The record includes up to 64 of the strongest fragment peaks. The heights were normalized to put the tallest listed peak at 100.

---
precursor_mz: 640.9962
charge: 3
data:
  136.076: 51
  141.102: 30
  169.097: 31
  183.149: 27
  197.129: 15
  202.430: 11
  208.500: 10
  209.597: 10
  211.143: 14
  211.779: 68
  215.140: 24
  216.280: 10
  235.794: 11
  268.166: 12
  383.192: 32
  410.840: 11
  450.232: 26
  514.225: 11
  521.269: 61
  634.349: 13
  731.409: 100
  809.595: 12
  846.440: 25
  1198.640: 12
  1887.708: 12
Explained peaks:
- 450.232: y4
- 521.269: y5
- 634.349: y6
- 731.409: y7
- 846.440: y8
- 215.140: b2
- 197.129: b2-H2O
- 141.102: int. PA-CO
- 169.097: int. PA
- 183.149: int. PL-CO
- 211.143: int. PL
- 268.166: int. PAV
- 383.192: int. PAVD
- 136.076: immonium Y
Best candidate: LTEMGIYPAVDPLASTSR, probability 90%
Modified residues: none; Elemental formula: C84H137N21O28S; Calculated mass: 1919.9663 Da; Mass error: +0.3 ppm; Explained intensity: 72%; Protein: ATP synthase subunit beta (atpD, P37809)

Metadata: Taxonomy: Bacillus subtilis subsp. subtilis str. 168. The sample: strain: 168. Peptides were produced with trypsin as the protease. Source instrument: Q Exactive.